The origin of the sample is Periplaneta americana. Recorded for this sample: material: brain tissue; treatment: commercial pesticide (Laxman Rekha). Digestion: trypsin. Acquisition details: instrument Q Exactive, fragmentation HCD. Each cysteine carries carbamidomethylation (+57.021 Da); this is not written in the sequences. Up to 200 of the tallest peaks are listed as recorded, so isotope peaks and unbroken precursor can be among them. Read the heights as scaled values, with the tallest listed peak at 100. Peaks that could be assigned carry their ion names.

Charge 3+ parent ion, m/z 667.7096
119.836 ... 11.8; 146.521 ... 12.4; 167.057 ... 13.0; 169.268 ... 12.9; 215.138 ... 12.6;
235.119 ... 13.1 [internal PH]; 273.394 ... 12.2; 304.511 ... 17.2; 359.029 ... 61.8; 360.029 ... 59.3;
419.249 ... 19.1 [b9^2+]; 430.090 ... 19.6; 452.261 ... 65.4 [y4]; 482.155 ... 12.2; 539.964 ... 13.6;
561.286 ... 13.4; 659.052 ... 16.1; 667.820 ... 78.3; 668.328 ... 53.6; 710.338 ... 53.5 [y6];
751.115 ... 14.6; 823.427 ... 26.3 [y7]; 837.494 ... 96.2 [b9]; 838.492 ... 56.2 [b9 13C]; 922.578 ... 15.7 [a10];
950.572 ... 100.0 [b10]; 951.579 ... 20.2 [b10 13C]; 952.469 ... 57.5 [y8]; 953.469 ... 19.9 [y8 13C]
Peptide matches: {"VVVRPAGSALVELEEPHAK": "90%"}
Elemental formula: C89H149N25O27 | Theoretical neutral mass: 2000.1055 Da | Backbone bonds with an ion: 6 of 18 | Protein match: Uncharacterized protein (ANN_24565, A0ABQ8S3M0) | Location: 415-433 | Measured neutral mass: 2000.107 Da | Residues the ladder does not order: V1-A9, P16-K19